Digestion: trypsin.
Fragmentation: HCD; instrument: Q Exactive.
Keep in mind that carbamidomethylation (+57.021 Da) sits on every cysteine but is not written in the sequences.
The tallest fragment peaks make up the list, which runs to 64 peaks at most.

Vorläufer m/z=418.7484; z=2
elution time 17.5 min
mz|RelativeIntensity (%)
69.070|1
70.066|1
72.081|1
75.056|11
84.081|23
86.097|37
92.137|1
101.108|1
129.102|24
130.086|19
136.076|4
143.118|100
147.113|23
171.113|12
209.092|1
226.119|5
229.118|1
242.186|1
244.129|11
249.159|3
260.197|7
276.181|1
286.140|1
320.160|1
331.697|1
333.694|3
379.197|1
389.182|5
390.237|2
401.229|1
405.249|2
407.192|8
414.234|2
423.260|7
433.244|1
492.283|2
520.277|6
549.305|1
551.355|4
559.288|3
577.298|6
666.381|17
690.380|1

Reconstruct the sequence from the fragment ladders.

Since the precursor at m/z 418.7484 has charge 2+, its neutral mass is 835.482 Da.

Here is the y series, read from the C-terminus and starting from water plus a proton (19.018):
y1 147.113: +128.095 = K
y2 260.197: +113.084 = L/I
y3 423.260: +163.063 = Y
y4 551.355: +128.095 = K
y5 666.381: +115.026 = D
Mass difference, last y ion to MH+: 170.11 = a gap that could be A + V, or G + L/I

b ladder (N-terminus first), start = proton (1.007):
b2 171.113: +170.106 = a gap that could be A + V, or G + L/I
b3 286.140: +115.027 = D
b4 414.234: +128.094 = K
b5 577.298: +163.064 = Y
b6 690.380: +113.082 = L/I
Subtract the last b ion from the whole peptide (MH+, less water): 128.10 = K

From these steps alone: [gap 170.106]DKYLK. L = Leu or Ile.

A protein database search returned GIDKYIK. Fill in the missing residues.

The gap of 170.106 is GI, calculated 170.106.
The whole peptide comes to 835.480 Da, against 835.482 measured.

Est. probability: 0.99
Marked peaks: {"143.118": "a2", "86.097": "imm. L/I", "129.102": "y1-H2O", "147.113": "y1", "84.081": "imm. K-NH3", "130.086": "y1-NH3", "666.381": "y5", "171.113": "b2", "244.129": "int DK", "407.192": "int DKY", "423.260": "y3", "260.197": "y2", "577.298": "b5", "520.277": "int IDKY", "551.355": "y4", "136.076": "imm. Y", "333.694": "y5²⁺", "559.288": "b5-H2O", "390.237": "y6²⁺", "414.234": "b4", "405.249": "y3-H2O", "286.140": "b3", "229.118": "int ID", "101.108": "imm. K", "242.186": "y2-H2O", "276.181": "y4²⁺", "690.380": "b6", "549.305": "a5"}